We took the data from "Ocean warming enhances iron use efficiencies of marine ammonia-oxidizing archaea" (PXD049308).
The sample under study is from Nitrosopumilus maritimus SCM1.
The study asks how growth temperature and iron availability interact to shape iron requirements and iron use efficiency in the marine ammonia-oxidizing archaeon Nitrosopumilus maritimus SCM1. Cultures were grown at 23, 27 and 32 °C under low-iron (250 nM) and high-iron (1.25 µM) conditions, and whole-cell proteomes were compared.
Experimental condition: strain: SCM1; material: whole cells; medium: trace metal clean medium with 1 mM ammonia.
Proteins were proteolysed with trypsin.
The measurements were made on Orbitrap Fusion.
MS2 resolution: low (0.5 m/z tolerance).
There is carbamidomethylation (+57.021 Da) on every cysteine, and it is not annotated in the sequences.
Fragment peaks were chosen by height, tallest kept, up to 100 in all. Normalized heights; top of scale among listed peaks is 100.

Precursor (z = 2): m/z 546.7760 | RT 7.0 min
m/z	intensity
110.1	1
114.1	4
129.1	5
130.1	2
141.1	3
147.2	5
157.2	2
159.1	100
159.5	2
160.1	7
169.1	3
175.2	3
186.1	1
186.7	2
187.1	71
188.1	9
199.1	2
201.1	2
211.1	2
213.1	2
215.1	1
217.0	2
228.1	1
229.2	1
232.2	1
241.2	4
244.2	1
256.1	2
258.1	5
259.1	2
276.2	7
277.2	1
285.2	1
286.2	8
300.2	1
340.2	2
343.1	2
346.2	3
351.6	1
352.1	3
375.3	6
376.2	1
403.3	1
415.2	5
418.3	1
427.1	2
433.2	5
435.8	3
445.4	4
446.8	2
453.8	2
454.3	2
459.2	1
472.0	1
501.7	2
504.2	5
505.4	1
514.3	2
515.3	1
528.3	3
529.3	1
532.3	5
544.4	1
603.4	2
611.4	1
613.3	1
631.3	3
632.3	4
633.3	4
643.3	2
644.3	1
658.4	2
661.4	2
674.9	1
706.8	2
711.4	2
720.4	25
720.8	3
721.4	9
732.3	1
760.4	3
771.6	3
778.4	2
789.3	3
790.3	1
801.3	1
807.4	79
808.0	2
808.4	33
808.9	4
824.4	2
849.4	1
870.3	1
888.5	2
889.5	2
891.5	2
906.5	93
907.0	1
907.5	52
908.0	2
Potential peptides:
* SVVSSEEVEK, probability 99%
Mods: none
Bond coverage: 7 of 9
Protein: PUA domain containing protein (Nmar_0695, A9A4A2)
Residues: 123-132
Precursor neutral mass: 1091.537 Da
What each peak is: 129.1 y1-H2O, 147.2 y1, 159.1 a2, 169.1 b2-H2O, 187.1 b2, 276.2 y2, 286.2 b3, 375.3 y3, 376.2 y3 isotope, 504.2 y4, 505.4 y4 isotope, 720.4 y6, 807.4 y7, 889.5 y8-NH3, 906.5 y8